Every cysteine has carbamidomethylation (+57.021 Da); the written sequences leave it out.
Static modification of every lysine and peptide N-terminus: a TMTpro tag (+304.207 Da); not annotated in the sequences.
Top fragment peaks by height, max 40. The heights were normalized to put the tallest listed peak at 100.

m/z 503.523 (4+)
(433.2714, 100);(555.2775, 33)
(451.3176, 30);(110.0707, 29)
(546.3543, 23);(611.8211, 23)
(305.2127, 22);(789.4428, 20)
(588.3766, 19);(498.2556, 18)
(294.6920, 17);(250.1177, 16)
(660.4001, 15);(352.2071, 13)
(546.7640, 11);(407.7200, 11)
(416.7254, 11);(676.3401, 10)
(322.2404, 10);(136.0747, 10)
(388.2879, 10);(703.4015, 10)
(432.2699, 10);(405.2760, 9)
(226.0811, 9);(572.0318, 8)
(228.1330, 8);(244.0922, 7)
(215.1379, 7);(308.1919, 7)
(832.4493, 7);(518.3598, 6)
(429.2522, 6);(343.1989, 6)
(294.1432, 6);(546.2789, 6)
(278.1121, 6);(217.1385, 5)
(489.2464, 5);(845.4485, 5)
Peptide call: QLNEINYEDHK
Estimated probability: 99%
Modifications: only the fixed ones
Molecular formula: C76[13C]14H141N19[15N]4O28
Share of listed intensity explained: 87%
Backbone bonds with an ion: 10 of 10
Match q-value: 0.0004
From protein: Complement factor B (CFB, P00751)
Residues: 338-348
Species: Homo sapiens
Neutral mass: 2010.063 Da
Residues whose order the peaks leave open: none
Fragment assignments: 433.2714 [b1], 555.2775 [y6²⁺], 451.3176 [y1], 110.0707 [immonium H], 546.3543 [b2], 611.8211 [y7²⁺], 305.2127 [intact tag], 789.4428 [b4], 588.3766 [y2], 498.2556 [y5²⁺], 294.6920 [y2²⁺], 250.1177 [int. NY-CO], 660.4001 [b3], 352.2071 [y3²⁺], 546.7640 [y6-NH3²⁺], 407.7200 [y4-H2O²⁺], 416.7254 [y4²⁺], 676.3401 [y8²⁺], 136.0747 [immonium Y], 703.4015 [y3], 405.2760 [a1], 226.0811 [int. NE-H2O], 228.1330 [int. LN], 244.0922 [int. NE], 832.4493 [y4], 518.3598 [a2], 343.1989 [y3-H2O²⁺], 546.2789 [y6-H2O²⁺], 278.1121 [int. NY], 489.2464 [y9³⁺]

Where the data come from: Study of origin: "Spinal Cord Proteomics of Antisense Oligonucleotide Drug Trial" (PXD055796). The analysed material came from Homo sapiens. The sample: run type: fraction series; material: spinal cord tissue; extract: high-pH reversed-phase peptide fraction; fraction: 62. enzyme=trypsin. Instrument and fragmentation method: Orbitrap Astral, HCD.